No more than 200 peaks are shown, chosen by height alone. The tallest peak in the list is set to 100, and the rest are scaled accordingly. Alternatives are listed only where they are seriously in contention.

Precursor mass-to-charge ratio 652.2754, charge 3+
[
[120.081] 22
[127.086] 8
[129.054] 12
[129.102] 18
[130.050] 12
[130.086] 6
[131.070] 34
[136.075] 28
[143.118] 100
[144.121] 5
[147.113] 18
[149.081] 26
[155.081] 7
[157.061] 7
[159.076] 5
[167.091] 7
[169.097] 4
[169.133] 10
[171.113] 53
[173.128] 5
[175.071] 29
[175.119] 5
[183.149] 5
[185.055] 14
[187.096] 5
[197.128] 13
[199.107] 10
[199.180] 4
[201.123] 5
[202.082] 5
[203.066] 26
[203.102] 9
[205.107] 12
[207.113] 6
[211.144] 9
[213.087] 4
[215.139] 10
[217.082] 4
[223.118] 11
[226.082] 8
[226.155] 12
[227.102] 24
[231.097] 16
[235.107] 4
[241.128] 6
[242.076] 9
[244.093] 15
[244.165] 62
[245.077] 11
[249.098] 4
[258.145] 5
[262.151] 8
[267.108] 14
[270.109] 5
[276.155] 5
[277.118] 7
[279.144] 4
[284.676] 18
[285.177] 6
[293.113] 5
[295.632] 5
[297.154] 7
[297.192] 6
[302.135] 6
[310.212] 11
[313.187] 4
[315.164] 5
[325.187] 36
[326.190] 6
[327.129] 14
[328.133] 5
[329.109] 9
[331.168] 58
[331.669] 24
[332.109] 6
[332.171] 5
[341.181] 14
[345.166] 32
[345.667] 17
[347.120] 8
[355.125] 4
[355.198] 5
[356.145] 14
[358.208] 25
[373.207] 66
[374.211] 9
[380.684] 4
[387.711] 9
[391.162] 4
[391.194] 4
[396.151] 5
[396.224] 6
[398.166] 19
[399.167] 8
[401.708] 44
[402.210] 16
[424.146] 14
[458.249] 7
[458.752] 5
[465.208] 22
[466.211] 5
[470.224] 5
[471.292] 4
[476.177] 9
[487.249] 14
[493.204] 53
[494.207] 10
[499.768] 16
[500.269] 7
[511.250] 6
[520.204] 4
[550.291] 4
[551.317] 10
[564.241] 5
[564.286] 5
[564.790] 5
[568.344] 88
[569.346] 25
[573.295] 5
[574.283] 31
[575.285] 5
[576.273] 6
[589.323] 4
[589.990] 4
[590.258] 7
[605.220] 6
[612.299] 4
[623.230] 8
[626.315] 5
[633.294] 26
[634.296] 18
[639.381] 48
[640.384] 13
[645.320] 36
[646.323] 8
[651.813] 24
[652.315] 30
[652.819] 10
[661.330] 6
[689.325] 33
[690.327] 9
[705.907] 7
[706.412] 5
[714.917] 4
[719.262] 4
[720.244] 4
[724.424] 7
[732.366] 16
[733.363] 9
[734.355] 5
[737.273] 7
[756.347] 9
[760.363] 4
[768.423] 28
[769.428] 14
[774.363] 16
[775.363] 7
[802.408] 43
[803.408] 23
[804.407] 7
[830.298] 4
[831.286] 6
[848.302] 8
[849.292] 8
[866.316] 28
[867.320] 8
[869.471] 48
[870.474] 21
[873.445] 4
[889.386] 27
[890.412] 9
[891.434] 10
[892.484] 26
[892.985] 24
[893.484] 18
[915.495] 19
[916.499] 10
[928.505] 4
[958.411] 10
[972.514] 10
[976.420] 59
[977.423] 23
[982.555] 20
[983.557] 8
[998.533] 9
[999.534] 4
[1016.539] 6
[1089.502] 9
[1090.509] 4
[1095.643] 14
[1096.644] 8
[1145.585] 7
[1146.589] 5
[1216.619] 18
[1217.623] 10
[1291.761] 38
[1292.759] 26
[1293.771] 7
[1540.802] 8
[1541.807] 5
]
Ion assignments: 147.11: y1 +K; 276.16: y2 +E; 373.21: y3 +P; 487.25: y4 +N; 574.28: y5 +S; 645.32: y6 +A; 774.36: y7 +E; 889.39: y8 +D; 976.42: y9 +S; 1089.50: y10 +L; 203.07: b2 +DS; 347.12: b4 +GS; 623.23: b6 +FE; 737.27: b7 +N; 866.32: b8 +E; 129.10: y1-H2O; 130.09: y1-NH3; 258.15: y2-H2O; 355.20: y3-H2O; 470.22: y4-NH3; 756.35: y7-H2O; 958.41: y9-H2O; 185.06: b2-H2O; 242.08: b3-H2O; 329.11: b4-H2O; 476.18: b5-H2O; 605.22: b6-H2O; 719.26: b7-H2O; 720.24: b7-NH3; 848.30: b8-H2O; 849.29: b8-NH3; 175.07: a2; 332.11: internal SDE; 391.16: internal FEN; 520.20: internal FENE; 120.08: immonium F; 374.21: y3 isotope; 575.29: y5 isotope; 646.32: y6 isotope; 775.36: y7 isotope; 867.32: b8 isotope; 977.42: y9 isotope; 1090.51: y10 isotope
Call: DSGSFENELSDEASNPEK [0.98]
Molecular formula: C79H119N21O37 | Species: Marchantia polymorpha | Neutral mass: 1953.804 Da | Order taken from the database: D1-S2, G3-S4, F5-E6
Probably mixed in: VAPEEHPVLLTEAPLNPK [z=3] - 171.11: b2; 244.17: y2; 358.21: y3; 471.29: y4; 568.34: y5; 639.38: y6; 760.36: b7; 768.42: y7; 869.47: y8; 972.51: b9; 982.56: y9; 1095.64: y10; 1291.76: y12

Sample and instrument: Sample organism: Marchantia polymorpha. Enzymatic digestion was performed using trypsin. For these measurements the instrument was Orbitrap Exploris 480 and fragmentation was done by HCD.